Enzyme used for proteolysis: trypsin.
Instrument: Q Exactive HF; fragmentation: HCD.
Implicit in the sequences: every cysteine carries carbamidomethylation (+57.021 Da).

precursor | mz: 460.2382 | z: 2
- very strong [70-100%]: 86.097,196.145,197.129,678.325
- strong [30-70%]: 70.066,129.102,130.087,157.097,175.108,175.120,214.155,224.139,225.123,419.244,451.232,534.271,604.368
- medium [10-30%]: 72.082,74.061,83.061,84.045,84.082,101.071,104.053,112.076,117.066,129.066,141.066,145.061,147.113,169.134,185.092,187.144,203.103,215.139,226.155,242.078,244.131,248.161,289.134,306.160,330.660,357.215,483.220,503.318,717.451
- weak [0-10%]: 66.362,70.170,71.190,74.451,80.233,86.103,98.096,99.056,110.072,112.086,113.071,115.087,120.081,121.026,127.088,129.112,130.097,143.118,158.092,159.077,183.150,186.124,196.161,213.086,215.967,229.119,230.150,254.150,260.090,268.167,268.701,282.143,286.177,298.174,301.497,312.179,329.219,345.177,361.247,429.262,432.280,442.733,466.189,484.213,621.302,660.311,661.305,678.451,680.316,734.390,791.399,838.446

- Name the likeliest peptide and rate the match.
  QLGSDIMR - 99%

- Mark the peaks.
  imm Q-NH3	84.045
imm L/I	86.097
a1	101.071
imm M	104.053
imm R-NH3	112.086
imm R	129.112
y1-NH3	158.092
y1	175.120
a2	214.155
b2-H2O	224.139
b2-NH3	225.123
int(GSD-H2O)	242.078
int(GSD)	260.090
b3-NH3	282.143
y2-NH3	289.134
y2	306.160
y6-H2O²⁺	330.660
y3	419.244
p-H2O²⁺	451.232
b5-H2O	483.220
y4	534.271
y5	621.302
y6-H2O	660.311
y6-NH3	661.305
y6	678.325